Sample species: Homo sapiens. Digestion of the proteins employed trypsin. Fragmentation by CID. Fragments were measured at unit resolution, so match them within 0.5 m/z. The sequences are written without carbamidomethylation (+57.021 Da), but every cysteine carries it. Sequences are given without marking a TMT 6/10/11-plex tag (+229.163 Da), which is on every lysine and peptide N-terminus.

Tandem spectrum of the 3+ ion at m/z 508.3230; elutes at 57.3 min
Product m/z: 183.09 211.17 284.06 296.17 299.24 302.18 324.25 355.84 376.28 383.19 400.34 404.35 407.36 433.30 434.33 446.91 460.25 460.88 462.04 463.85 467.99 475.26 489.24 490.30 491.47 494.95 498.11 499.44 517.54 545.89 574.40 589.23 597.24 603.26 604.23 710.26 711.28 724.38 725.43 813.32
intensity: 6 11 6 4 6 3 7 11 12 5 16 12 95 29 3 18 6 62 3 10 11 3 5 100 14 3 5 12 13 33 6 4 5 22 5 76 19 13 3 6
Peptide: MHVLPLIGGK
Chance of being right: 99%
Other contenders: n/a
PTMs: only the fixed ones | Mass error: +0.1 ppm | Share of listed intensity explained: 80% | Protein match: PH domain leucine-rich repeat-containing protein phosphatase 1 (PHLPP1, O60346) | Protein positions: 582-591 | Species: Homo sapiens | Order not shown by the fragments: M1-H2
Marked peaks:
ion	m/z
b3++	299.24
y4++	302.18
b4++	355.84
y1	376.28
b5++	404.35
y6++	407.36
y2	433.30
y2 M+1	434.33
b6++	460.88
y7++	463.85
y3	490.30
y3 M+1	491.47
b2	498.11
b7++	517.54
b8++	545.89
b9++	574.40
b3	597.24
y4	603.26
y4 M+1	604.23
b4	710.26
b4 M+1	711.28
y6	813.32